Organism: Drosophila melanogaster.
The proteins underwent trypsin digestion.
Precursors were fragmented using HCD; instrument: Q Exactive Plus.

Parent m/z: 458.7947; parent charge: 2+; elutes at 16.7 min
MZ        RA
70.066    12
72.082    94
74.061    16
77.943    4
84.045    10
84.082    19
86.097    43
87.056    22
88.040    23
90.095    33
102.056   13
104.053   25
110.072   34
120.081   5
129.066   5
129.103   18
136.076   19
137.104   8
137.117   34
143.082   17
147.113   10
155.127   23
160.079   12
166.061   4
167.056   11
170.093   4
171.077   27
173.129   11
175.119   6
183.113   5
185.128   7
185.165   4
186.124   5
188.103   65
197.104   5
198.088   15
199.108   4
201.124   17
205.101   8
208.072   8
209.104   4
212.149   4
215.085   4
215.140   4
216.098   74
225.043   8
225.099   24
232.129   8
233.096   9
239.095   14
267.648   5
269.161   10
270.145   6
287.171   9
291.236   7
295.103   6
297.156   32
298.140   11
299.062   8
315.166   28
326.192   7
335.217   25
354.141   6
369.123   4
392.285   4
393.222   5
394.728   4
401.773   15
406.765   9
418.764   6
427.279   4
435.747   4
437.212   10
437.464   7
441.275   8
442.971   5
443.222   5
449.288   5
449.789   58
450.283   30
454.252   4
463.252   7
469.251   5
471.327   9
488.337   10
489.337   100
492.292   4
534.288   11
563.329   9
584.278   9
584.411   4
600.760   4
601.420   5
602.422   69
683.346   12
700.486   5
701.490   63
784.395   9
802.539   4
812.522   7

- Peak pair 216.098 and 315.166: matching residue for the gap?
  They sit 99.068 apart, and that matches valine (V) (residue mass 99.068).

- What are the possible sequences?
  #1 NTVIPTK(+8)K(+8) (99%)

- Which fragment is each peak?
  155.127 is y1, 291.236 is y2, 392.285 is y3, 489.337 is y4, 602.422 is y5, 701.490 is y6, 802.539 is y7, 401.773 is y7^2, 216.098 is b2, 315.166 is b3, 137.117 is y1-H2O, 471.327 is y4-H2O, 584.411 is y5-H2O, 198.088 is b2-H2O, 297.156 is b3-H2O, 298.140 is b3-NH3, 87.056 is a1, 188.103 is a2, 287.171 is a3, 449.789 is prec-H2O^2, 450.283 is prec-NH3^2, 173.129 is int. TV-CO, 183.113 is int. TV-H2O, 199.108 is int. PT, 201.124 is int. TV, 335.217 is int. PTK(+8), 70.066 is imm(P), 72.082 is imm(V), 74.061 is imm(T), 86.097 is imm(L/I)

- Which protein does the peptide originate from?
  Endoplasmic reticulum chaperone BiP (Hsc70-3, P29844), residues 440 to 447 (other genes whose proteins hold it: 1).

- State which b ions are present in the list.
  b2 and b3.

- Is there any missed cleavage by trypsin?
  No site was missed.